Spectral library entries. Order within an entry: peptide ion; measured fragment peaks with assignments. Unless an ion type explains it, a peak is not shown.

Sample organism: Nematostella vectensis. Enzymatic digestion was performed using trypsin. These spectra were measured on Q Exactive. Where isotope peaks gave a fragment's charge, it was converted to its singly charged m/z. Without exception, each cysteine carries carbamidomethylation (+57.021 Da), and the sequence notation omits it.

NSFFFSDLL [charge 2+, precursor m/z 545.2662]
- 86.097 [999] (imm L/I)
- 87.056 [14] (a1)
- 88.040 [34] (imm D)
- 120.081 [354] (imm F)
- 132.102 [347] (y1)
- 174.087 [21] (a2)
- 184.073 [11] (b2-H2O)
- 202.083 [53] (b2)
- 235.108 [14] (int. SF)
- 245.186 [39] (y2)
- 267.149 [42] (int. FF-CO)
- 295.144 [55] (int. FF)
- 331.140 [51] (b3-H2O)
- 332.123 [32] (b3-NH3)
- 349.150 [188] (b3)
- 468.224 [13] (a4)
- 496.217 [45] (b4)
- 497.207 [20] (int. FFSD)
Probability: 0.98

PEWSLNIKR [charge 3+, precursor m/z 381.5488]
- 84.045 [101] (imm E-H2O)
- 84.081 [204] (imm K-NH3)
- 86.097 [999] (imm L/I)
- 102.055 [46] (imm E)
- 158.092 [35] (y1-NH3)
- 159.091 [93] (imm W)
- 175.119 [184] (y1)
- 199.108 [105] (a2)
- 227.102 [61] (b2)
- 303.214 [53] (y2)
- 416.298 [57] (y3)
- 458.773 [33] (y7^2)
- 500.214 [29] (b4)
- 513.317 [40] (y4-NH3)
- 530.338 [117] (y4)
- 613.303 [86] (b5)
- 643.422 [49] (y5)
- 730.455 [163] (y6)
Probability: 0.99

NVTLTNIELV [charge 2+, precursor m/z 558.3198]
- 84.045 [67] (imm E-H2O)
- 86.097 [999] (imm L/I)
- 87.056 [24] (a1)
- 102.055 [161] (imm E)
- 118.087 [171] (y1)
- 173.128 [17] (int. VT-CO)
- 186.124 [275] (a2)
- 197.128 [24] (int. TL-H2O)
- 200.139 [22] (int. NI-CO)
- 201.124 [42] (int. VT)
- 214.119 [112] (b2)
- 215.139 [53] (int. TL)
- 216.097 [34] (int. TN)
- 228.134 [24] (int. NI)
- 231.170 [169] (y2)
- 243.134 [38] (int. IE)
- 296.197 [108] (int. VTL-H2O)
- 297.156 [51] (b3-H2O)
- 314.207 [85] (int. VTL)
- 315.168 [29] (b3)
- 329.182 [25] (int. LTN)
- 357.177 [20] (int. NIE)
- 410.239 [42] (b4-H2O)
- 428.250 [18] (b4)
- 430.231 [20] (int. TLTN)
- 458.226 [32] (int. TNIE)
- 511.283 [24] (b5-H2O)
- 529.298 [24] (b5)
- 625.325 [53] (b6-H2O)
- 643.340 [40] (b6)
- 738.415 [17] (b7-H2O)
- 739.404 [27] (b7-NH3)
- 756.426 [53] (b7)
- 867.459 [15] (b8-H2O)
- 868.447 [21] (b8-NH3)
- 885.464 [19] (b8)
Probability: 0.99